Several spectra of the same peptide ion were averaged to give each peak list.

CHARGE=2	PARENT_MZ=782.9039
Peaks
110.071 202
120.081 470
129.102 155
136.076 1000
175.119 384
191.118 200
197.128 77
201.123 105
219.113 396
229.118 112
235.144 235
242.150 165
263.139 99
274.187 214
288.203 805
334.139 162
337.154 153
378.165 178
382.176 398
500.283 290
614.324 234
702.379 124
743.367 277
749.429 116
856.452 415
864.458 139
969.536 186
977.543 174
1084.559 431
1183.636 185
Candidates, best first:
* FAYVDILQN(deam)PDIR (confidence 95%)
* FAYVDILQ(deam)NPDIR (confidence 5%)
The fragments leave the site open.
Mods: deamidation on N9; Intensity explained: 78%; Backbone bonds with an ion: 9 of 12; From protein: Glutaredoxin 4 (grxD, P0AC69); Residues whose order the peaks leave open: F1-A2, Q8-N9, P10-D11
Fragment assignments under the best match:
immonium F 120.081
immonium Y 136.076
y1 175.119
a2 191.118
int. DI-CO 201.123
b2 219.113
int. DI 229.118
int. YV-CO 235.144
int. LQ 242.150
int. YV 263.139
y2 288.203
int. YVD 378.165
b3 382.176
y4 500.283
y6 743.367
y7 856.452
y8 969.536
y9 1084.559
y10 1183.636

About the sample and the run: Origin (species): Escherichia coli. Precursor fragmentation: HCD.